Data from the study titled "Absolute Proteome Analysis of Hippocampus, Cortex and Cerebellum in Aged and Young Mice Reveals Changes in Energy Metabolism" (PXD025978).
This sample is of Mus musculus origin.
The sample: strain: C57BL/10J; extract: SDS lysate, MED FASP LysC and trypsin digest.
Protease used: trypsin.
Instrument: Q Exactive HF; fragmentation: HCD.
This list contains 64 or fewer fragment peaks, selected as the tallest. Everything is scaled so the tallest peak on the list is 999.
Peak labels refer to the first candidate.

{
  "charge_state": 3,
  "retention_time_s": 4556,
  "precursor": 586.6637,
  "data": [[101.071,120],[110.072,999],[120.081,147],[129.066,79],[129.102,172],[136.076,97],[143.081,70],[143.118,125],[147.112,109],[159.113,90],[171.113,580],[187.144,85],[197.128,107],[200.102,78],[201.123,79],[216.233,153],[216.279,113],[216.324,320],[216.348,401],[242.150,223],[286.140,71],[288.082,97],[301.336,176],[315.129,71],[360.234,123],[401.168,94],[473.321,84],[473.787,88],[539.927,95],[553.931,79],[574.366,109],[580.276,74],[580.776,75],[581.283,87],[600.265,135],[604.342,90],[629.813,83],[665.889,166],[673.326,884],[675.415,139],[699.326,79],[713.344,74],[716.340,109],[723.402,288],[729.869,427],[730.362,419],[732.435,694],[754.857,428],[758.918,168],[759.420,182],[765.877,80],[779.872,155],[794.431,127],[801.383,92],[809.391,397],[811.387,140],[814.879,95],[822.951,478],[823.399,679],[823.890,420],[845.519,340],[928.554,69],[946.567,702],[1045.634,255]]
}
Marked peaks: y1-H2O (129.102); a2 (143.118); y1 (147.112); b2 (171.113); internal GAA (200.102); b3 (242.150); internal GDL (286.140); internal DGD (288.082); internal GAAD (315.129); y3 (360.234); internal DGDL (401.168); y4 (473.321); y9++ (473.787); y5 (574.366); b7 (600.265); y13++ (665.889); y6 (675.415); b8 (713.344); y14++ (723.402); y7 (732.435); y15++ (758.918); y15++ 13C (759.420); y16++ (794.431); y17++ (822.951); y8 (845.519); y9-H2O (928.554); y9 (946.567); y10 (1045.634)
Best match: IGAADGDLVTLGTTIGRK, 99%
Mods: none | Chemical formula: C75H132N22O26 | Monoisotopic mass: 1756.9683 Da | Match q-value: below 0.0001 | Order taken from the database: G6-D7, G16-R17